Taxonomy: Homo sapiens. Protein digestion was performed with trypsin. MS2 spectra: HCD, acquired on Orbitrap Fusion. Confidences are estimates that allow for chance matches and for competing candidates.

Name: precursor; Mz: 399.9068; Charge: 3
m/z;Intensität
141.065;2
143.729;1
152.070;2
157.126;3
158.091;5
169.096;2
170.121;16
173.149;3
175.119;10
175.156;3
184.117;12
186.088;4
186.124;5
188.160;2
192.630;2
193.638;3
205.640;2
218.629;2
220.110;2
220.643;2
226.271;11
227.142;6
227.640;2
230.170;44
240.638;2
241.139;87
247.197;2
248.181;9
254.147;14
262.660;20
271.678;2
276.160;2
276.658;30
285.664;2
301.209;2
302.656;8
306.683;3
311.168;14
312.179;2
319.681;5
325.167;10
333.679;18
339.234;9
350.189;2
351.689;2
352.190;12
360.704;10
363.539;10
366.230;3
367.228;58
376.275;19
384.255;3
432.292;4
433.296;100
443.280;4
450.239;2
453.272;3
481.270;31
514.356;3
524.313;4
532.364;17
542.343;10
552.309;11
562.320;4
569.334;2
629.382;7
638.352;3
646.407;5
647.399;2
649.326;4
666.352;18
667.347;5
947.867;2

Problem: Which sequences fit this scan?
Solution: (tmt)-HNANVGK(tmt) (confidence 0.99)

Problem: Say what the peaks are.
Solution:
- 433.296: y2
- 241.139: b2^2+
- 367.228: b1
- 230.170: tag ion
- 481.270: b2
- 276.658: b3^2+
- 376.275: y1
- 333.679: b4^2+
- 666.352: b4
- 532.364: y3
- 184.117: b1^2+
- 552.309: b3
- 325.167: b4-NH3^2+
- 339.234: a1
- 629.382: y4-NH3
- 646.407: y4
- 158.091: internal-NA-CO
- 649.326: b4-NH3
- 186.088: internal-NA
- 524.313: a3
- 453.272: a2
- 638.352: a4
- 514.356: y3-H2O

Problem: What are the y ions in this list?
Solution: y1, y2, y3 and y4.

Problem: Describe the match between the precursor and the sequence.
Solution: The calculated m/z is 399.9083, so the error is -3.8 ppm.

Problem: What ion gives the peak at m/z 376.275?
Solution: m/z 376.275 is identified as y1, representing the last residue (K), charge 1+.